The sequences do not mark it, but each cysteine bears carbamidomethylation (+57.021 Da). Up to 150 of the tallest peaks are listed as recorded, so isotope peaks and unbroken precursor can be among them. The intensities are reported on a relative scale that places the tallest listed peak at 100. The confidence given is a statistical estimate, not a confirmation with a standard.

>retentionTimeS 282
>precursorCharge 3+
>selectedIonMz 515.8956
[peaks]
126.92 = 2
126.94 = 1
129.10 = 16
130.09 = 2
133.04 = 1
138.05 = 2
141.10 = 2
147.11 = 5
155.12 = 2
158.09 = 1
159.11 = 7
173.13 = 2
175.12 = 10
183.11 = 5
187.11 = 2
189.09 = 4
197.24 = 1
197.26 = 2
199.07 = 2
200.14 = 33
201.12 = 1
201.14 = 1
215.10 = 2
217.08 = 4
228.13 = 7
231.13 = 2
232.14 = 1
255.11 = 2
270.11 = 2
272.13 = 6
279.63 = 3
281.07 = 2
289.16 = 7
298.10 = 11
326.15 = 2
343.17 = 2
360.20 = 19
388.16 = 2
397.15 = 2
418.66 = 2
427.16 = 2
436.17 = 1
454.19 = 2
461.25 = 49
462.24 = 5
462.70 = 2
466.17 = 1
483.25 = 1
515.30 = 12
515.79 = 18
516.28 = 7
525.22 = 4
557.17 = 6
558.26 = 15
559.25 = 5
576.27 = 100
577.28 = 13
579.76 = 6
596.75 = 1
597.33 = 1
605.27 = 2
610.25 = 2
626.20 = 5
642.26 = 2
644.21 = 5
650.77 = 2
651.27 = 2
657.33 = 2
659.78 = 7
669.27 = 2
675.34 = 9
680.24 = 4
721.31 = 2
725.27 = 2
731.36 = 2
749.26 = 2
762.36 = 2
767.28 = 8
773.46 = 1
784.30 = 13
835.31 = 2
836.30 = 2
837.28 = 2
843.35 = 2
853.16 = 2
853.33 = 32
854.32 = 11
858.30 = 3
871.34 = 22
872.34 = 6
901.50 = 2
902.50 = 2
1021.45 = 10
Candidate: NICHGSDSVDTANR, probability 99%
Mods: only the fixed ones
Error: +0.8 ppm
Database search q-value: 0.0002
Taxon: Stylophora pistillata
Neutral mass: 1544.665 Da
Residues the ladder does not order: N1-I2, G5-S6
Assigned peaks: 175.12 y1, 289.16 y2, 360.20 y3, 461.25 y4, 231.13 y4++, 576.27 y5, 675.34 y6, 762.36 y7, 1021.45 y10, 579.76 y11++, 659.78 y12++, 228.13 b2, 388.16 b3, 525.22 b4, 669.27 b6, 784.30 b7, 871.34 b8, 436.17 b8++, 158.09 y1-NH3, 272.13 y2-NH3, 343.17 y3-NH3, 558.26 y5-H2O, 559.25 y5-NH3, 279.63 y5-H2O++, 657.33 y6-H2O, 650.77 y12-H2O++, 767.28 b7-NH3, 853.33 b8-H2O, 427.16 b8-H2O++, 200.14 a2, 159.11 internal SV-CO, 187.11 internal SV, 189.09 internal DT-CO, 199.07 internal DT-H2O, 215.10 internal VD, 217.08 internal DT, 298.10 internal CH, 397.15 internal HGSD, 133.04 imm C(cam), 201.14 a2 M+1, 577.28 y5 M+1, 651.27 y12-H2O++ M+1, 854.32 b8-H2O M+1, 872.34 b8 M+1

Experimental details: Sample: Stylophora pistillata. Tissue lysed in 5% SDS buffer with grinding and sonication, reduced (DTT), alkylated (IAA), ethanol-precipitated, digested with trypsin, C18 SPE desalted; label-free LC-MS/MS on Q Exactive HF (P. damicornis) and Orbitrap Fusion Lumos. Conditions of this sample: material: whole body tissue; treatment: seawater pCO2 ~940 ppm; time: 62 days; medium: seawater at 28 C; method: Q Exactive HF, label-free. Protease for the digest: trypsin. Method used for fragmentation: HCD.